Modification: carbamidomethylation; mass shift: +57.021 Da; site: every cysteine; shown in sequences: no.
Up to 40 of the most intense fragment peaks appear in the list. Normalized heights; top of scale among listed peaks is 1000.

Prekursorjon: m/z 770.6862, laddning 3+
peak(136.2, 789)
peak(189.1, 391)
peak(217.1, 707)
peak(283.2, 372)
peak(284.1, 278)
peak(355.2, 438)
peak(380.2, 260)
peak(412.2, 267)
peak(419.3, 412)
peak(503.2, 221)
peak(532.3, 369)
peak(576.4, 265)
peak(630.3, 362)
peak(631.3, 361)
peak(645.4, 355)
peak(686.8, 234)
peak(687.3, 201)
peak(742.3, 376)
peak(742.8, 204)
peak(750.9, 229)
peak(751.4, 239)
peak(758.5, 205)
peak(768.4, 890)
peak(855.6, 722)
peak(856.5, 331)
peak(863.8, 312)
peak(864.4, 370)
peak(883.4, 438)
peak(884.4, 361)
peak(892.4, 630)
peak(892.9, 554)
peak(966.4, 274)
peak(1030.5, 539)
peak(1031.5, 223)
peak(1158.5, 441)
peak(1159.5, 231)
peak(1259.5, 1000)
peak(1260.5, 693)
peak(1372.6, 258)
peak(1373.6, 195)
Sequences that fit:
#1 SEYFGPEQITQFDHQEAQR (0.99)
PTMs: none | Bonds covered: 13 of 18 | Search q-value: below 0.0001 | From protein: Cob(I)yrinic acid a,c-diamide adenosyltransferase (Tery_4685, Q10VS5) | Species: Trichodesmium erythraeum | Observed mass: 2309.037 Da
Marked peaks:
peak(136.2, 789) (imm(Y))
peak(189.1, 391) (a(2))
peak(217.1, 707) (b(2))
peak(283.2, 372) (unknown)
peak(284.1, 278) (unknown)
peak(355.2, 438) (unknown)
peak(380.2, 260) (b(3))
peak(412.2, 267) (unknown)
peak(419.3, 412) (unknown)
peak(503.2, 221) (y(4))
peak(532.3, 369) (unknown)
peak(576.4, 265) (y(14)^3+)
peak(630.3, 362) (y(10)^2+)
peak(631.3, 361) (y(5))
peak(645.4, 355) (unknown)
peak(686.8, 234) (y(11)^2+)
peak(687.3, 201) (unknown)
peak(742.3, 376) (unknown)
peak(742.8, 204) (unknown)
peak(750.9, 229) (y(12)^2+)
peak(751.4, 239) (unknown)
peak(758.5, 205) (unknown)
peak(768.4, 890) (y(6))
peak(855.6, 722) (unknown)
peak(856.5, 331) (unknown)
peak(863.8, 312) (unknown)
peak(864.4, 370) (y(14)^2+)
peak(883.4, 438) (y(7))
peak(884.4, 361) (unknown)
peak(892.4, 630) (y(15)^2+)
peak(892.9, 554) (unknown)
peak(966.4, 274) (y(16)^2+)
peak(1030.5, 539) (y(8))
peak(1031.5, 223) (y(8) isotope)
peak(1158.5, 441) (y(9))
peak(1159.5, 231) (y(9) isotope)
peak(1259.5, 1000) (y(10))
peak(1260.5, 693) (y(10) isotope)
peak(1372.6, 258) (y(11))
peak(1373.6, 195) (y(11) isotope)

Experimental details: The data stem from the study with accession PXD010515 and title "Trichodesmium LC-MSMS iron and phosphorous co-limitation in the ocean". The analysed material came from Trichodesmium erythraeum IMS101. The digest was prepared with trypsin. MS used: Orbitrap Fusion. MS2 resolution: low (0.5 m/z tolerance).